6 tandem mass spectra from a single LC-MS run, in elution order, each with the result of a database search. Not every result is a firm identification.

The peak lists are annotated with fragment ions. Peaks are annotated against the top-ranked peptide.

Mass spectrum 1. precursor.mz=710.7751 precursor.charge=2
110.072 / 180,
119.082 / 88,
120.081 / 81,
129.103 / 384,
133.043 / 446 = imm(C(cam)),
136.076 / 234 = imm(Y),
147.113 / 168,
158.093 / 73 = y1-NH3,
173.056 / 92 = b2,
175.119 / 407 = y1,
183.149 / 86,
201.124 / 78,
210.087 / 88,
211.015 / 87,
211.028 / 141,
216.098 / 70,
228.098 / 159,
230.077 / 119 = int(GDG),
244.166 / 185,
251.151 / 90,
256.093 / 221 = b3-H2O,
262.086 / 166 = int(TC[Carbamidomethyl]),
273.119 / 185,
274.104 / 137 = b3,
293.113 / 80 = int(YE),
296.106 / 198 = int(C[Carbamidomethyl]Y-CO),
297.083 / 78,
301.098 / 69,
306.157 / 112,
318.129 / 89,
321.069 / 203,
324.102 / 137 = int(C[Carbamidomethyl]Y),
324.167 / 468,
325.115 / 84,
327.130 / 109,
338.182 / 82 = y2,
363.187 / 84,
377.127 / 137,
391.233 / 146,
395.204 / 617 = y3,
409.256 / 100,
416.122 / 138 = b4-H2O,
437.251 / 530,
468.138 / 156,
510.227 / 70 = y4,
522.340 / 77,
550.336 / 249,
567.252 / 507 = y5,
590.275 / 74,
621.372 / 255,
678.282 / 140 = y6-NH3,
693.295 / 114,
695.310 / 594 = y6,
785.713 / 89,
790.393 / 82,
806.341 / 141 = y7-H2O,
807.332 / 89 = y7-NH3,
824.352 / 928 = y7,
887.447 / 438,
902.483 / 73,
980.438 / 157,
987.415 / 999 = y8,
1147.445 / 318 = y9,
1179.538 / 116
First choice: DGTC[Carbamidomethyl]YEQGDGYR, near certain
Precursor neutral mass: 1419.536 Da

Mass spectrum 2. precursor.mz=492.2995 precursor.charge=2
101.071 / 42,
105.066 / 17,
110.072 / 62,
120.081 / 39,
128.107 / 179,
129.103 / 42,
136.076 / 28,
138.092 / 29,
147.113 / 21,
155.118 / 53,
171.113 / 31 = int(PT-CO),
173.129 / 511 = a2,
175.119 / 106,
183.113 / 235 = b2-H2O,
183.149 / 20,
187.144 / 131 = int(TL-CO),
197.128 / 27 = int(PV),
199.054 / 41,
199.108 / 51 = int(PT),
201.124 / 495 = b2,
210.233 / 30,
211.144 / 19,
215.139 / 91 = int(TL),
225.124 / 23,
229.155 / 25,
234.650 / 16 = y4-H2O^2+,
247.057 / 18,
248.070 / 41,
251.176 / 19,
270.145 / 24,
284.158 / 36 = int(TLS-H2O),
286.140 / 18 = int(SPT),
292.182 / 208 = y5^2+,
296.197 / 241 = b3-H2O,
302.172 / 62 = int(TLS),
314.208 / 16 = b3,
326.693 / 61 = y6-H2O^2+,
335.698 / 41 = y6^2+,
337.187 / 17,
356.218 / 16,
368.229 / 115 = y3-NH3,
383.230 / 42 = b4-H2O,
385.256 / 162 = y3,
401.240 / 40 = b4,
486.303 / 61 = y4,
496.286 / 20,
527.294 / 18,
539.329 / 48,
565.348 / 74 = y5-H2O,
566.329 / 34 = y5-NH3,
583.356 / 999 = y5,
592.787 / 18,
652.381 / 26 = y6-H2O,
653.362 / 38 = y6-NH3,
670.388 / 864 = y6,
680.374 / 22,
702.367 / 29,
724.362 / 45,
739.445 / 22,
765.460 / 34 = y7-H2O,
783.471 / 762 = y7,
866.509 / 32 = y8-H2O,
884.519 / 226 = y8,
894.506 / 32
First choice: VTLSPTPVR[Methyl], long shot
Precursor neutral mass: 982.584 Da

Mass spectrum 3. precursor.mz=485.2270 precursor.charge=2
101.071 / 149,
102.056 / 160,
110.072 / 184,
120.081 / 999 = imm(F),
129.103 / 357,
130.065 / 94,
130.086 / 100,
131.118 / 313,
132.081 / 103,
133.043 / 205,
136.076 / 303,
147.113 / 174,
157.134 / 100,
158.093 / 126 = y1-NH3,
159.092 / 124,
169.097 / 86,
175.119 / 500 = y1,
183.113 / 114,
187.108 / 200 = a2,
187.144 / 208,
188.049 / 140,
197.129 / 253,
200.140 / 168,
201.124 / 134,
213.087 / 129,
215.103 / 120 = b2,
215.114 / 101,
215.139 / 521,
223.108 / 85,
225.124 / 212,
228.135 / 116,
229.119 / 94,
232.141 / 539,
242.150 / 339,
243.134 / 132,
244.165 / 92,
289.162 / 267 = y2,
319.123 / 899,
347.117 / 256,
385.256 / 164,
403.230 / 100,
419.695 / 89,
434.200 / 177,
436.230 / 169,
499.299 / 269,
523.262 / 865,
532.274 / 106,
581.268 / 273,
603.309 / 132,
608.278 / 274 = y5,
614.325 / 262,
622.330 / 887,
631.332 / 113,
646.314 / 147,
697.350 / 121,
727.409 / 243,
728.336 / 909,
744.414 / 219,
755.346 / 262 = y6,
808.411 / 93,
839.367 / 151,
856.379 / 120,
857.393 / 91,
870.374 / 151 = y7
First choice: VDFGFDNR, likely
Precursor neutral mass: 968.439 Da

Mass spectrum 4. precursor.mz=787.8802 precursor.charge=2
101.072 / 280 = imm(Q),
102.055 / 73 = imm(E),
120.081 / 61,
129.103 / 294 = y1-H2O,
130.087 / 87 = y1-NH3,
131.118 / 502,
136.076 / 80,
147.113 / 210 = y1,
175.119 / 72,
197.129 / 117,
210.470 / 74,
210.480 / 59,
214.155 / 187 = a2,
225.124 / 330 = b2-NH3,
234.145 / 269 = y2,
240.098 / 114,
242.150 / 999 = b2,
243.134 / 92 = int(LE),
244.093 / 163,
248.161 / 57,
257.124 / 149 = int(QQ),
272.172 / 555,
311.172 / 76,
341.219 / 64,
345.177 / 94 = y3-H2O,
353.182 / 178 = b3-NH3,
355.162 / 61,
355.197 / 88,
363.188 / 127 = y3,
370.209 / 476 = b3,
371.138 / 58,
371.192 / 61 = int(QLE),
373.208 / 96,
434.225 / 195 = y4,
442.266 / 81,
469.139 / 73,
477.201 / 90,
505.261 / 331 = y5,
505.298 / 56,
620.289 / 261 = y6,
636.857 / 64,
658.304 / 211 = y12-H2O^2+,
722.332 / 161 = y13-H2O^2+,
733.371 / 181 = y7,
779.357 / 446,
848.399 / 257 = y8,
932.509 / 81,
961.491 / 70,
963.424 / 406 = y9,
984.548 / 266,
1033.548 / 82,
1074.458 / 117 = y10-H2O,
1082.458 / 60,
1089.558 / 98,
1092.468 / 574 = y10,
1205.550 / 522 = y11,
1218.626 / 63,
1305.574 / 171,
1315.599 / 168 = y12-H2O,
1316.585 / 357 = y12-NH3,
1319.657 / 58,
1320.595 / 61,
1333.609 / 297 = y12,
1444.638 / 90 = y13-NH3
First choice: LQQLEDDLDAAESK, near certain
Precursor neutral mass: 1573.746 Da

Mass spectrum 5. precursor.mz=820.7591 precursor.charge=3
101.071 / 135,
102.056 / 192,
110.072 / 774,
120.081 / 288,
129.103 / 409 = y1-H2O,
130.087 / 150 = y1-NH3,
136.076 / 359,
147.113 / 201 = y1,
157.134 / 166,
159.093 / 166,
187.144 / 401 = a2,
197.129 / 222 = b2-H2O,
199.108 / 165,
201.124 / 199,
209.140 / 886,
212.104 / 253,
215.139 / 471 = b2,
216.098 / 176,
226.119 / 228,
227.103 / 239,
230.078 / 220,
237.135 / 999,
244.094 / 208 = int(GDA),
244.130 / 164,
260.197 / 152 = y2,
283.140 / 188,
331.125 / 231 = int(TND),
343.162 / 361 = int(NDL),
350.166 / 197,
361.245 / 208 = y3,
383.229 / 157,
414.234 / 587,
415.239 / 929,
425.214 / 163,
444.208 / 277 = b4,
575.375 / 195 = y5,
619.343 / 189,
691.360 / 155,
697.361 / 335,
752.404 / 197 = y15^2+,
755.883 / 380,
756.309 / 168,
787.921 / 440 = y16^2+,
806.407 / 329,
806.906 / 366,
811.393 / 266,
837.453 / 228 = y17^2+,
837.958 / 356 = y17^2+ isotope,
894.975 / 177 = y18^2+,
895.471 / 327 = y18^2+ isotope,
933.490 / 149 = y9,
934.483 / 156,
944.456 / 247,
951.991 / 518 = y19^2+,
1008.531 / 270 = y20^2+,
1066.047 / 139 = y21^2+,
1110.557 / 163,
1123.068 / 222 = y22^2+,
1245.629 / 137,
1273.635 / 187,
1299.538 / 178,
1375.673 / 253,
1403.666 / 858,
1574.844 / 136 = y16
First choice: LTNDLNDVAGNLGTKGDADTITLK as its M+1 isotope, near certain
Precursor neutral mass: 2459.255 Da (M+1 peak)

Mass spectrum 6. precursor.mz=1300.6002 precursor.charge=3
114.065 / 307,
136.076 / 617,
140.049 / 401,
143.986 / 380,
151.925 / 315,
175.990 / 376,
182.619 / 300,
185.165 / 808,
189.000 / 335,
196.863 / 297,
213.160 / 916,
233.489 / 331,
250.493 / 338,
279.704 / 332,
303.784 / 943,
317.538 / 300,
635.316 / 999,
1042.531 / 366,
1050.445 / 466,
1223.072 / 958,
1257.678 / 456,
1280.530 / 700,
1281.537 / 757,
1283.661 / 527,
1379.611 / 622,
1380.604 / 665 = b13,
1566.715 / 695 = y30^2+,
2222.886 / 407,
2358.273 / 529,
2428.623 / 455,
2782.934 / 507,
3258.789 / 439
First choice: WDPTPAVPDC[Carbamidomethyl]VAAALKDDSSC[Carbamidomethyl]TGNQVEM[Oxidation]AIAFSSGSK as its M+1 isotope, long shot
Precursor neutral mass: 3898.779 Da (M+1 peak)

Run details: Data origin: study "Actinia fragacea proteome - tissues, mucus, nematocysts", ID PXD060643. Species sampled: Actinia fragacea. Recorded for this sample: extract: SDT buffer protein extract, trypsin digest. Protease: trypsin. MS instrument: Q Exactive HF | fragmentation: HCD.